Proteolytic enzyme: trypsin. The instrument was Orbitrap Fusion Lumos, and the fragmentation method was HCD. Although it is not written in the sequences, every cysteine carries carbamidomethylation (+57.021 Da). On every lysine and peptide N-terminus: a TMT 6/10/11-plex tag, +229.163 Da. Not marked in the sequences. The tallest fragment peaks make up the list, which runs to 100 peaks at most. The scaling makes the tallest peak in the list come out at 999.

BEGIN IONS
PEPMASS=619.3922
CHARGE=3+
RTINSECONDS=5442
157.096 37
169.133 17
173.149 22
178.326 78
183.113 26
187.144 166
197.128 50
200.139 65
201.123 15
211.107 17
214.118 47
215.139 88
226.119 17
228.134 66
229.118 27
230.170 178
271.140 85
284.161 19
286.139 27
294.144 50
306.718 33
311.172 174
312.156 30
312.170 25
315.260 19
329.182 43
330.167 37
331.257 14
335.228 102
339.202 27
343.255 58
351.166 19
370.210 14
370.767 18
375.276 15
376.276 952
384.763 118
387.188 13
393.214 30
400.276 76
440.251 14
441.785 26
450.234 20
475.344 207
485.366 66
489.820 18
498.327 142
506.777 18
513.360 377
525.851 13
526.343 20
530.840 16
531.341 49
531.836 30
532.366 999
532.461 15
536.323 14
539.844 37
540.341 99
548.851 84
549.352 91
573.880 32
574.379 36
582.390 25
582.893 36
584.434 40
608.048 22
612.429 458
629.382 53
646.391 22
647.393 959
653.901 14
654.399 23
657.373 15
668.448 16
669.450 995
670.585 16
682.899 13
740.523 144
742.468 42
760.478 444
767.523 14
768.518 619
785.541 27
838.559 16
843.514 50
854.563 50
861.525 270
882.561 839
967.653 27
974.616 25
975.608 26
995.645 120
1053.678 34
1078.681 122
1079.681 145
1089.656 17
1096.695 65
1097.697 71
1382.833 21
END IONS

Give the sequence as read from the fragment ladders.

With m/z 619.3922 and charge 3+, the precursor has a neutral mass of 1855.155 Da.

y series (read from the C-terminus; start 19.018, water plus a proton):
y1 376.276: +357.258 = K(+229.16)
y2 475.344: +99.068 = V
y3 532.366: +57.022 = G
y4 647.393: +115.027 = D
y5 760.478: +113.085 = L/I
y6 861.525: +101.047 = T
y7 974.616: +113.091 = L/I
Taking the last y ion from MH+ leaves 881.55 = an unread stretch

b series, read from the N-terminus, beginning at a proton (1.007):
b1 343.255: +342.248 = L/I with the terminal +229.16
b2 400.276: +57.021 = G
b3 513.360: +113.084 = L/I
b4 612.429: +99.069 = V
b5 669.450: +57.021 = G
b6 768.518: +99.068 = V
b7 882.561: +114.043 = N
b8 995.645: +113.084 = L/I
b9 1096.695: +101.050 = T

Sequence matched: LGLVGVNLTLDGVK (theoretical mass 1855.155 Da). The mass differences alone cannot distinguish L from I.

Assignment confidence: secure, 99%
Labelled peaks: y1 376.276 | y2 475.344 | y3 532.366 | y4 647.393 | y5 760.478 | y6 861.525 | y7 974.616 | b1 343.255 | b2 400.276 | b3 513.360 | b4 612.429 | b5 669.450 | b6 768.518 | b7 882.561 | b8 995.645 | b9 1096.695 | y4-H2O 629.382 | y5-H2O 742.468 | y6-H2O 843.514 | b9-H2O 1078.681 | a1 315.260 | a3 485.366 | a4 584.434 | a6 740.523 | a7 854.563 | a8 967.653 | int VG 157.096 | int LT-CO 187.144 | int LT-H2O 197.128 | int NL-CO 200.139 | int LD-CO 201.123 | int VN 214.118 | int LT 215.139 | int NL 228.134 | int LD 229.118 | int GVN 271.140 | int LDG 286.139 | int NLT-H2O 311.172 | int TLD-H2O 312.156 | int NLT 329.182 | int TLD 330.167 | int VGVN 370.210 | int TLDG 387.188 | cleaved tag 230.170 | b9-H2O 13C 1079.681 | b9 13C 1097.697